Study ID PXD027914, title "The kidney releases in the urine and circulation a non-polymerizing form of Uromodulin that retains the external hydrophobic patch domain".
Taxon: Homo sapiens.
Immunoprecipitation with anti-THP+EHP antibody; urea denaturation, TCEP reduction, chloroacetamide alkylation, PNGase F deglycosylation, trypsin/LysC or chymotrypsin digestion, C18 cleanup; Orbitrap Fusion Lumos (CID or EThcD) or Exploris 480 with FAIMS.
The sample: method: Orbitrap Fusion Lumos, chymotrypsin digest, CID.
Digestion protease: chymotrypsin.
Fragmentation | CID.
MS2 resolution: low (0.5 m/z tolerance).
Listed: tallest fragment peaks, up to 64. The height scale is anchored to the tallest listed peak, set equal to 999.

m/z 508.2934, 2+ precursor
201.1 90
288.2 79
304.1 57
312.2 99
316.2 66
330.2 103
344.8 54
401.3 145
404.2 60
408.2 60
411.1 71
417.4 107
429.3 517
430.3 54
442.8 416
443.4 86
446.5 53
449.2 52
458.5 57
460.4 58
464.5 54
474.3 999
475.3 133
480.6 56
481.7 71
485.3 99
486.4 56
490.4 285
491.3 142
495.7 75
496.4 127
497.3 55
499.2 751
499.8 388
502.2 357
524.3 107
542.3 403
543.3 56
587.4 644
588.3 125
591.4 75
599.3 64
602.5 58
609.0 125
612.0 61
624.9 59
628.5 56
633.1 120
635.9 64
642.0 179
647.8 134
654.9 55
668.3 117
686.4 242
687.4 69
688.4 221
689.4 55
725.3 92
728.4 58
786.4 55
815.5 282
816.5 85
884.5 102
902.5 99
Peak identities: 201.1 b2+, 288.2 y2+, 312.2 b3-H2O+, 330.2 b3+, 401.3 a4+, 408.2 y7++, 417.4 y3+, 429.3 b4+, 430.3 b4+ isotope, 442.8 b8++ or y8-H2O++, 474.3 y4+, 475.3 y4+ isotope, 499.2 prec-H2O++, 524.3 b5-H2O+, 542.3 b5+, 543.3 b5+ isotope, 587.4 y5+, 588.3 y5+ isotope, 599.3 b6+, 686.4 y6+, 687.4 y6+ isotope, 728.4 b7+, 815.5 y7+, 816.5 y7+ isotope, 884.5 b8+, 902.5 y8+
Sequence: ISEVIGERL
Conf.: 0.99
Also possible: n/a
Modified residues: none
Intensity explained: 60%
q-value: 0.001
Protein's organism: Homo sapiens
Measured neutral mass: 1014.572 Da
Stretches of unproven order: none